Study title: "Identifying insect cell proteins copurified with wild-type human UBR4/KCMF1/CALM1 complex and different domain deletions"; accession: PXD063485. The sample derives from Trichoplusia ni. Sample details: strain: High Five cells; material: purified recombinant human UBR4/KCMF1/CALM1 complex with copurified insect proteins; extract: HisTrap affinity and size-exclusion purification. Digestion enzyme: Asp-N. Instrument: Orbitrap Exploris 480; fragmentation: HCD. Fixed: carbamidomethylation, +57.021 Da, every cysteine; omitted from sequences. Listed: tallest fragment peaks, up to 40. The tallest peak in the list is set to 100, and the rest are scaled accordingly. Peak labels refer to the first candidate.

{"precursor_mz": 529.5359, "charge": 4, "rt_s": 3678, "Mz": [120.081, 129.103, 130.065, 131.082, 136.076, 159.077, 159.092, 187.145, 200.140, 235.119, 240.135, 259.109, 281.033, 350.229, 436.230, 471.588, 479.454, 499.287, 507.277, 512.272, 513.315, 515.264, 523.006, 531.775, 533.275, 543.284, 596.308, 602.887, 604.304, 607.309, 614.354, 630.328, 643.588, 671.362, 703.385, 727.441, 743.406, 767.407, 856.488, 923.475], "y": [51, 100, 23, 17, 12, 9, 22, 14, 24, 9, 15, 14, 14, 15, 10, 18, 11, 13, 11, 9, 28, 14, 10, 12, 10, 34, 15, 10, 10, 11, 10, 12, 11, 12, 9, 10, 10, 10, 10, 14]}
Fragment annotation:
ion	m/z
y4	533.275
y5 +A	604.304
y6 +V	703.385
y11++	630.328
b4	513.315
b5 +T	614.354
b6 +L	727.441
b7 +E	856.488
b9++ +ND	543.284
b10++ +Q	607.309
b11++ +K	671.362
b12+++ +A	471.588
y4-H2O	515.264
y9-NH3++	507.277
imm W	159.092
Putative IDs:
1. DRIKTLENDQKAVAKEWA [very strong]
Molecular formula: C92H151N27O30 | Calculated monoisotopic mass: 2114.1120 Da | Intensity explained: 33% | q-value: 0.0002 | Source protein: Spectrin beta chain, non-erythrocytic 1 isoform X1 (LOC113507246, A0A7E5WZP3) | Protein positions: 1301-1318 | Measured neutral mass: 2114.114 Da